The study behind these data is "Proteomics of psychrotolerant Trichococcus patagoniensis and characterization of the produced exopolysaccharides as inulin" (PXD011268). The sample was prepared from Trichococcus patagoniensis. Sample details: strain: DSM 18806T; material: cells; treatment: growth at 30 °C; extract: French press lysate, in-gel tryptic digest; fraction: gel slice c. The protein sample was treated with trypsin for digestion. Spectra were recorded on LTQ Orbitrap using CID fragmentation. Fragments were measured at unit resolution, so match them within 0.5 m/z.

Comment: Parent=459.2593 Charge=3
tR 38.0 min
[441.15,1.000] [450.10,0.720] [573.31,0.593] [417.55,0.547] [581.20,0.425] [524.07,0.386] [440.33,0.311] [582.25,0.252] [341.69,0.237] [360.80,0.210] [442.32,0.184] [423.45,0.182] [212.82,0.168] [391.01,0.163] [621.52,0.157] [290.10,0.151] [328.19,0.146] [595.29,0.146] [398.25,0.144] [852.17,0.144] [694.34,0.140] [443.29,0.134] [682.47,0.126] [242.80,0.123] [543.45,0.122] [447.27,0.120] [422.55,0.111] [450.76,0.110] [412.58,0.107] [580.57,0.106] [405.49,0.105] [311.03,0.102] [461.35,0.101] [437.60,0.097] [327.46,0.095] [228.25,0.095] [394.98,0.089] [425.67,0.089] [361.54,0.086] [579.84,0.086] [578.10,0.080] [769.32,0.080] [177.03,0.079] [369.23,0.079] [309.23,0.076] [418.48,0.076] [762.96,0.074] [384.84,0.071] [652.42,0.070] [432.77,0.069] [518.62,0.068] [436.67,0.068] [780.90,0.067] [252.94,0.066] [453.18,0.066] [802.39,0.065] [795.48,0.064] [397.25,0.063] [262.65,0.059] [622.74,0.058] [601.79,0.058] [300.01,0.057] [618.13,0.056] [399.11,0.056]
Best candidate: IVGPTLLSAYADR (almost certain)
PTMs: none | Formula: C62H102N16O19 | Monoisotopic mass: 1374.7507 Da | Precursor error: +3.9 ppm | Share of listed intensity explained: 42% | Backbone bonds with an ion: 6 of 12 | Protein's organism: Trichococcus patagoniensis | Order not fixed by the main ion series: I1-V2, G3-L6, Y10-A11, D12-R13
Annotated peaks: 212.82 = b2, 262.65 = y4++, 290.10 = y2, 341.69 = y6++, 391.01 = b8++, 398.25 = y7++, 417.55 = b9-H2O++, 450.10 = b5-H2O, 453.18 = parent-H2O+++, 524.07 = y4, 573.31 = y11-H2O++, 578.10 = y5-NH3, 581.20 = b6, 595.29 = y5, 694.34 = b7, 852.17 = b9